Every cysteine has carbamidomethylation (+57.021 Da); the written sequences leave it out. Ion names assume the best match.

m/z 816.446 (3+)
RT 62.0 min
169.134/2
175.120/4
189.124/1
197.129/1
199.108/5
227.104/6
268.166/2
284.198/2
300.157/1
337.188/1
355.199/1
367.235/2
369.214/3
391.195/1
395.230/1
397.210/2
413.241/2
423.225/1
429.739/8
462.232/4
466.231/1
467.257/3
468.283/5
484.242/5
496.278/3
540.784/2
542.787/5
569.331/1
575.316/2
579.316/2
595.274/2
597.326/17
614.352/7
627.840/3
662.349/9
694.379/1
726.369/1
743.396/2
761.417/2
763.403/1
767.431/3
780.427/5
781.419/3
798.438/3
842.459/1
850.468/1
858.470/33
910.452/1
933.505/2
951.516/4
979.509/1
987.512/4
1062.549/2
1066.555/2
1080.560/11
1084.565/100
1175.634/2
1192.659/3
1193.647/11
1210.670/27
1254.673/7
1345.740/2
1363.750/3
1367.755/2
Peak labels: 175.120 = y1 +R, 391.195 = y3 +TD, 462.232 = y4 +A, 575.316 = y5 +I, 662.349 = y6 +S, 761.417 = y7 +V, 858.470 = y8 +P, 429.739 = y8(2+), 987.512 = y9 +E, 1084.565 = y10 +P, 542.787 = y10(2+), 1254.673 = y11 +K[Acetyl], 627.840 = y11(2+), 1367.755 = y12 +L, 199.108 = b2 +TP, 369.214 = b3 +K[Acetyl], 468.283 = b4 +V, 597.326 = b5 +E, 694.379 = b6 +P, 951.516 = b8 +SK[Acetyl], 1080.560 = b9 +E, 540.784 = b9(2+), 1193.647 = b10 +L, 1363.750 = b11 +K[Acetyl], 1066.555 = y10-H2O, 579.316 = b5-H2O, 763.403 = b7-H2O, 933.505 = b8-H2O, 467.257 = b8-H2O(2+), 1062.549 = b9-H2O, 1175.634 = b10-H2O, 1345.740 = b11-H2O, 569.331 = a5, 169.134 = int PV-CO, 197.129 = int PV, 227.104 = int EP, 268.166 = int PK[Acetyl], 284.198 = int LK[Acetyl], 300.157 = int K[Acetyl]E, 337.188 = int PSK[Acetyl]-H2O, 355.199 = int PSK[Acetyl], 367.235 = int PK[Acetyl]V, 395.230 = int K[Acetyl]EL-H2O, 397.210 = int K[Acetyl]PE, 413.241 = int K[Acetyl]EL, 423.225 = int PEPV, 484.242 = int EPSK[Acetyl], 496.278 = int PK[Acetyl]VE, 767.431 = int PSK[Acetyl]ELK[Acetyl]
Putative peptide: TPK[Acetyl]VEPSK[Acetyl]ELK[Acetyl]PEPVSIATDR
How sure: fairly high
Chemical formula: C108H179N27O37
Matched intensity: 84%
Cleavages seen: 17 of 20
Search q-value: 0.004
Protein: Coronin-like protein (CRN1, Q06440)
Taxon: Saccharomyces cerevisiae
Neutral mass: 2446.316 Da

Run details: The sample originates from Saccharomyces cerevisiae. Experimental condition: material: cells; medium: medium lacking leucine and uracil. Proteins were cut into peptides with trypsin. Precursors were fragmented using HCD; instrument: Orbitrap Eclipse.